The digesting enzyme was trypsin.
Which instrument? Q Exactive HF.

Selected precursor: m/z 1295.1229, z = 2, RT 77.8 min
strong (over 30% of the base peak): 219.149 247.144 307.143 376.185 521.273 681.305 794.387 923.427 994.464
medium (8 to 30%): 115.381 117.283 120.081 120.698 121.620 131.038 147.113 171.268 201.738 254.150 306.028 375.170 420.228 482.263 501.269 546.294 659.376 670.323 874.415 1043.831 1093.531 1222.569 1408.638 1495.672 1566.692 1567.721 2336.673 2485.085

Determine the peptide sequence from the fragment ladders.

The precursor appears at m/z 1295.1229 with charge 2+; its neutral mass is 2588.231 Da.

Series: y; read from: C-terminus; start: water plus a proton (19.018):
y1 147.113: +128.095 = K
y2 307.143: +160.030 = C(+57.02)
y3 420.228: +113.085 = L/I
y4 521.273: +101.045 = T
y5 681.305: +160.032 = C(+57.02)
y6 794.387: +113.082 = L/I
y7 923.427: +129.040 = E
y8 994.464: +71.037 = A
y9 1093.531: +99.067 = V
y10 1222.569: +129.038 = E
y11 1408.638: +186.069 = W
y12 1495.672: +87.034 = S
Mass difference, last y ion to MH+: 1093.57 = a gap, left open

From a start of one proton (1.007), the b ions read from the N-terminal end:
b2 247.144: +246.137 = a gap that may be F + V (this step gives no order)
b3 376.185: +129.041 = E
b5 546.294: +170.109 = a gap that may be A + V, or G + L/I (this step gives no order)
b6 659.376: +113.082 = L/I

Across the two ladders, b 659.376 to the complement of y 1495.672: 435.20 = a gap, left open

So far the sequence reads <gap 246.137>E<gap 170.109>L<gap 435.20>SWEVAELC[+57.0215]TLC[+57.0215]K, with masses in place of the unread parts. L = Leu or Ile.

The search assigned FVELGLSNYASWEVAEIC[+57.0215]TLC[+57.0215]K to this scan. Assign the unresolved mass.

FV weighs 246.137, for the gap of 246.137.
LG weighs 170.106, for the gap of 170.109.
SNYA weighs 435.175, for the gap of 435.20.
Its calculated mass is 2588.229 Da, and the precursor gives 2588.231.

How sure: confident, 99%
Assigned peaks:
m/z 147.113: y1
m/z 307.143: y2
m/z 420.228: y3
m/z 521.273: y4
m/z 681.305: y5
m/z 794.387: y6
m/z 923.427: y7
m/z 994.464: y8
m/z 1093.531: y9
m/z 1222.569: y10
m/z 1408.638: y11
m/z 1495.672: y12
m/z 247.144: b2
m/z 376.185: b3
m/z 546.294: b5
m/z 659.376: b6
m/z 219.149: a2
m/z 375.170: IC[+57.0215]T internal
m/z 120.081: immonium F